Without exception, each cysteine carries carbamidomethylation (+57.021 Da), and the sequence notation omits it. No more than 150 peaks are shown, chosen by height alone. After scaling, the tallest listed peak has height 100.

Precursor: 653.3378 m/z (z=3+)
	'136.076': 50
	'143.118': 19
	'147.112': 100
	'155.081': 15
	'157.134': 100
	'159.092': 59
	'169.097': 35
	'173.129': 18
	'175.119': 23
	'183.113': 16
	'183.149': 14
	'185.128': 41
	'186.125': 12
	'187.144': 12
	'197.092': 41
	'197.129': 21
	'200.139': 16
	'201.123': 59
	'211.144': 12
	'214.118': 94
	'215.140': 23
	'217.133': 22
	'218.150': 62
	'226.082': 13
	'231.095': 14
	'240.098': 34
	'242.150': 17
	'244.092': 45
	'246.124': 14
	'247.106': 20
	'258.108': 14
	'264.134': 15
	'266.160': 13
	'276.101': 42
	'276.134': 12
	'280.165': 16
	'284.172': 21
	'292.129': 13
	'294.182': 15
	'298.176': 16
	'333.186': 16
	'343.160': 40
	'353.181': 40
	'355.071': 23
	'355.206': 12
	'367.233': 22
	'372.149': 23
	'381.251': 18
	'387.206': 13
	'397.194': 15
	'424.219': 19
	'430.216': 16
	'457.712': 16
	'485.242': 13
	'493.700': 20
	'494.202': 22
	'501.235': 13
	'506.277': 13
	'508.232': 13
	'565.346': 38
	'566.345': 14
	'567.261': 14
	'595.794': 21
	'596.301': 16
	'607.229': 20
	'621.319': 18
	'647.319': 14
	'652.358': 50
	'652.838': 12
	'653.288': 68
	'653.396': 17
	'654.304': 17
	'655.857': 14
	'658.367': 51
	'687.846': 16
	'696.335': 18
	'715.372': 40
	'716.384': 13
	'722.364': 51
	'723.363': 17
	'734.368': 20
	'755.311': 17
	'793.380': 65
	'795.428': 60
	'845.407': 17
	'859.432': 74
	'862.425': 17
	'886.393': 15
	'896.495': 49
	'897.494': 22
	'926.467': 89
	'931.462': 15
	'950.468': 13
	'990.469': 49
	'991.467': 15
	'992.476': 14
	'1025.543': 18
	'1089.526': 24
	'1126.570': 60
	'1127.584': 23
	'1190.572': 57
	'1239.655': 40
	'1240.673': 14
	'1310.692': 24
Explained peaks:
175.119,y1
508.232,y3
621.319,y4
722.364,y5
859.432,y6
430.216,y6^2
990.469,y7
1089.526,y8
1190.572,y9
595.794,y9^2
687.846,y11^2
214.118,b2
343.160,b3
658.367,y5-64
795.428,y6-64
926.467,y7-64
655.857,y11-64^2
197.092,b2-17
186.125,a2
372.149,internal NEQ
159.092,immonium W
596.301,y9^2 isotope
723.363,y5 isotope
991.467,y7 isotope
992.476,y7 2nd isotope
Shortlist:
1. VNEQLALTVMHTLWM(ox)R	very high, 99%
Formula: C86H140N24O24S2 | Precursor mass error: +0.1 ppm | Share of listed intensity explained: 31% | Backbone bonds with an ion: 11 of 15 | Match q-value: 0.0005 | Residues whose order the peaks leave open: V1-N2, Q4-L5, A6-L7, W14-M15

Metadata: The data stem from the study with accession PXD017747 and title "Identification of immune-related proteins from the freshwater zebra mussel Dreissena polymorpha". The origin of the sample is Dreissena polymorpha. The digest was prepared with trypsin. The spectra were recorded on Q Exactive HF.